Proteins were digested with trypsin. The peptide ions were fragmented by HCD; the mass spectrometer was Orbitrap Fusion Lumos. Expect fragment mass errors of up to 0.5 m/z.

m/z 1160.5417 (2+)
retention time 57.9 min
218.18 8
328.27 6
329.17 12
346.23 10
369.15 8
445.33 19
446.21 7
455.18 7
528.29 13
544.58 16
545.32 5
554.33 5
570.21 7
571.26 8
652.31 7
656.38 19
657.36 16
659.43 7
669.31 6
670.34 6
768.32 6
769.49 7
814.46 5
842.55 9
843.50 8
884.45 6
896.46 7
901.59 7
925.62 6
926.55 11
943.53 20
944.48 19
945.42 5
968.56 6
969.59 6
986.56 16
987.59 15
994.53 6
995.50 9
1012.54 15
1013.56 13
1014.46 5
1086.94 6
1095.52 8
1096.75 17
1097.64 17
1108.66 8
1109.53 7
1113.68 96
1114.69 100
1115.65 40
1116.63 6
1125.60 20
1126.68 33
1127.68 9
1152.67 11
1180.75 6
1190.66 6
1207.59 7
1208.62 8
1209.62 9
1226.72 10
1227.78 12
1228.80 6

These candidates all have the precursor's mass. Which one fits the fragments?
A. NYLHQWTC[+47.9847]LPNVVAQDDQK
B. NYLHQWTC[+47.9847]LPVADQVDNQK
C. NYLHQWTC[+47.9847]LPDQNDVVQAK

C, NYLHQWTC[+47.9847]LPDQNDVVQAK.

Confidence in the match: very likely
Ions assigned:
218.18 y2
328.27 y3-H2O
329.17 y3-NH3
346.23 y3
445.33 y4
446.21 y4 iso1
528.29 b4
544.58 y5
656.38 b5
659.43 y6
814.46 a6
842.55 b6
884.45 y8-NH3
901.59 y8
925.62 b7-H2O
926.55 b7-NH3
943.53 b7
1095.52 y10-H2O
1113.68 y10
1190.66 b9-NH3
1207.59 b9
1208.62 y11-H2O
1209.62 y11-NH3
1226.72 y11